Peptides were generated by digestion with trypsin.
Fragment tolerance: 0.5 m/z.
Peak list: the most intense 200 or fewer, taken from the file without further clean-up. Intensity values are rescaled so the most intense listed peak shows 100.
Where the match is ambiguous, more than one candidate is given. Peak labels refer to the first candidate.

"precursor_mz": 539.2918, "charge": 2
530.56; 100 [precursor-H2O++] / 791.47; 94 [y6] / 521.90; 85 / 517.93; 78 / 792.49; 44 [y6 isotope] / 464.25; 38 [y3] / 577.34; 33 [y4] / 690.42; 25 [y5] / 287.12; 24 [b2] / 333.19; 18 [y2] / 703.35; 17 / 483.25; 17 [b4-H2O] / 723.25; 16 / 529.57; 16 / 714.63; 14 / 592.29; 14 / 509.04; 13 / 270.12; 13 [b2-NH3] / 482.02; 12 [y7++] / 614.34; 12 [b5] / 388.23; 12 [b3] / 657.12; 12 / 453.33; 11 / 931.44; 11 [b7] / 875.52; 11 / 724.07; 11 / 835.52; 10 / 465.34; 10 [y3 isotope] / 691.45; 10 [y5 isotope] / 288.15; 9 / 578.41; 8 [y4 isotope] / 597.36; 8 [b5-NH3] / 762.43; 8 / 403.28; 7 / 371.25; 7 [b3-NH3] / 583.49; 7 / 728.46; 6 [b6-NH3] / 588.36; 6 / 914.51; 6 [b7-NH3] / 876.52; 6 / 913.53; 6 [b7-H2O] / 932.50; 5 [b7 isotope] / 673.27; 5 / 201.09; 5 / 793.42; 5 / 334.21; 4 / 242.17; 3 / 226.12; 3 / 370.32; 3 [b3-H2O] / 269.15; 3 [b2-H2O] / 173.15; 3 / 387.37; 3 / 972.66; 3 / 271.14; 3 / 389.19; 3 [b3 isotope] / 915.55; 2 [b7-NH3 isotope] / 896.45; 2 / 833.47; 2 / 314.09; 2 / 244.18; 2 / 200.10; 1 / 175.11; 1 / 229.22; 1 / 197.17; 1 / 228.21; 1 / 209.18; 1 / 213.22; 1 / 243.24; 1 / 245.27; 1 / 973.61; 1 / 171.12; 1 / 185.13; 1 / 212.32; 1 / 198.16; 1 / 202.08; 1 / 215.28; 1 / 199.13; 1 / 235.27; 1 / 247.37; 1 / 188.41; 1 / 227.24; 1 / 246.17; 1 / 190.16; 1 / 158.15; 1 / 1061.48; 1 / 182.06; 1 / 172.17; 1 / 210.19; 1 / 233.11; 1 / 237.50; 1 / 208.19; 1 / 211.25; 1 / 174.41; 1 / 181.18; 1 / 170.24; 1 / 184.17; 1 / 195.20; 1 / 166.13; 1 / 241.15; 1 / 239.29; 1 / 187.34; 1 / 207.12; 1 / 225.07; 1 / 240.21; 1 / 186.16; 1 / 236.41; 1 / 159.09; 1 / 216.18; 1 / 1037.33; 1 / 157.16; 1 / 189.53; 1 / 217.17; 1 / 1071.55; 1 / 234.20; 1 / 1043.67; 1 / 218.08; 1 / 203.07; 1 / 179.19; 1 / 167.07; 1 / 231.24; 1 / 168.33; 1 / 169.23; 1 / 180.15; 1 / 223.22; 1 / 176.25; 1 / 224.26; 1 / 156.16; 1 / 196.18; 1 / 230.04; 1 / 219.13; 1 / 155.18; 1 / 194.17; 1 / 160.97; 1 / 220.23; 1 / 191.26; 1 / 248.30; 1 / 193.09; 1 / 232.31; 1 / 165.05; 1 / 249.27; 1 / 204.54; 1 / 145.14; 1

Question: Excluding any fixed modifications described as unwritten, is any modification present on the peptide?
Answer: Yes, record carbamylation on K2.

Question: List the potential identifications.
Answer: DK[Carbamyl]TIIMWK
Reliability: highly likely
Alternative assignments: [Carbamyl]-DKTIIMWK [less likely]

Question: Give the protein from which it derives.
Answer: Small ribosomal subunit protein RACK1 (RACK1, P63244, Homo sapiens), residues 37 to 44.

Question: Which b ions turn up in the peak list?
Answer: b2, b3, b5 and b7.